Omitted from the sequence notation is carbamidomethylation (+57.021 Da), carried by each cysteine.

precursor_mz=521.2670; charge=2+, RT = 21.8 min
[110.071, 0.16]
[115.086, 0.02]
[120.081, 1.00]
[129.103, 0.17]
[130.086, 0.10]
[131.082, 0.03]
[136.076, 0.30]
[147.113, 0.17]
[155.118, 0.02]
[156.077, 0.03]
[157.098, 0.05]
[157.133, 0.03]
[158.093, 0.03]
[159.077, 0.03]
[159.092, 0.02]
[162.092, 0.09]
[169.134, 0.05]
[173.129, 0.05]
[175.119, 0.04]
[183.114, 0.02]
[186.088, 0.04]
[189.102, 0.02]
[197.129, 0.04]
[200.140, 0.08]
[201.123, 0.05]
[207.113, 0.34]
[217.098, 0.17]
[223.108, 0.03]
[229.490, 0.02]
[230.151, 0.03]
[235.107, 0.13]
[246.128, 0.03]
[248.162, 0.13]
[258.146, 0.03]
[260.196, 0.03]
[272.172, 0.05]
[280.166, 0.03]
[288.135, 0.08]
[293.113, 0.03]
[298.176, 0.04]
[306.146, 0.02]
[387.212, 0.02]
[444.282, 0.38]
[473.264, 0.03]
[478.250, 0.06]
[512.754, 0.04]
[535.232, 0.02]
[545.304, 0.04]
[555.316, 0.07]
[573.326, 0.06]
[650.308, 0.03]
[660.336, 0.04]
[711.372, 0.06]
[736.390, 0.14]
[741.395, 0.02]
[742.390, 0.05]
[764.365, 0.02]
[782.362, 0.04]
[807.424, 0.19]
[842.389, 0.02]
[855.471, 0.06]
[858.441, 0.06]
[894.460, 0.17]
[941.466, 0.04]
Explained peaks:
147.113,y1+
248.162,y2+
444.282,y4+
573.326,y5+
736.390,y6+
807.424,y7+
894.460,y8+
235.107,b2+
306.146,b3+
129.103,y1-H2O+
130.086,y1-NH3+
230.151,y2-H2O+
555.316,y5-H2O+
217.098,b2-H2O+
288.135,b3-H2O+
207.113,a2+
512.754,p-NH3++
131.082,internal SA-CO
159.077,internal SA
169.134,internal PV-CO
173.129,internal VT-CO
183.114,internal VT-H2O
197.129,internal PV
201.123,internal VT
280.166,internal PVT-H2O
293.113,internal YE
298.176,internal PVT
120.081,imm F
136.076,imm Y
Peptide call: FSAYEPVTK
Confidence: 0.99
Modifications: none; Chemical formula: C49H72N10O15; Calculated mass: 1040.5179 Da; Intensity explained: 74%; Backbone bonds with an ion: 7 of 8; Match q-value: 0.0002; Precursor neutral mass: 1040.519 Da; Order not fixed by the main ion series: P6-V7

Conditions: Conditions of this sample: organism: Plasmodium falciparum; strain: NF54; extract: streptavidin pull-down of biotinylated proteins; method: nanoLC-MS/MS Orbitrap Exploris 480 DDA positive mode. Cleaved with trypsin. The peptide ions were fragmented by HCD.